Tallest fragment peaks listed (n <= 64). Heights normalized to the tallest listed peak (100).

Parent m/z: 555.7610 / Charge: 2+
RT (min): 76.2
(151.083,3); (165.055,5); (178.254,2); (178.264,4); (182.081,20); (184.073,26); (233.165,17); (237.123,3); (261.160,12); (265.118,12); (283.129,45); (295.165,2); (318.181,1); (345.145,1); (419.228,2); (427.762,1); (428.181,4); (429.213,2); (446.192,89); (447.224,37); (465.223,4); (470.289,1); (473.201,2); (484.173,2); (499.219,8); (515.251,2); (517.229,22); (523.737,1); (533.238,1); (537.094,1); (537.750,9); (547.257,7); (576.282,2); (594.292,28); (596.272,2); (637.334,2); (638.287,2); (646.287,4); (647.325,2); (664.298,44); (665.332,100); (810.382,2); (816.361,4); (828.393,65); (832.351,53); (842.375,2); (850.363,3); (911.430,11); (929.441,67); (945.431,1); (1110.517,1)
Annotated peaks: {"182.081": "y1 +Y", "283.129": "y2 +T", "446.192": "y3 +Y", "517.229": "y4 +A", "664.298": "y5 +F", "850.363": "y7 +GE", "261.160": "b2 +FI", "318.181": "b3 +G", "447.224": "b4 +E", "594.292": "b5 +F", "665.332": "b6 +A", "828.393": "b7 +Y", "929.441": "b8 +T", "265.118": "y2-H2O", "428.181": "y3-H2O", "499.219": "y4-H2O", "646.287": "y5-H2O", "832.351": "y7-H2O", "945.431": "y8-H2O", "429.213": "b4-H2O", "576.282": "b5-H2O", "647.325": "b6-H2O", "810.382": "b7-H2O", "911.430": "b8-H2O", "233.165": "a2", "419.228": "a4", "637.334": "a6", "1110.517": "prec"}
Candidates: {"FIGEFAYTY": "99%"}
Molecular formula: C56H71N9O15; Calculated mass: 1109.5070 Da; Error: +0.4 ppm; Intensity explained: 88%; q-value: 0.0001; Protein: NAD(P)H dehydrogenase [quinone] 1 (NQO1, P15559); Order taken from the database: F1-I2

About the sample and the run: The sample was sourced from Homo sapiens. Sample details: material: brain tumor tissue; clinical group: medulloblastoma; extract: HLA class I immunoprecipitation (W6/32). The peptides were measured without protease digestion. MS2 spectra: CID, acquired on Orbitrap Fusion Lumos.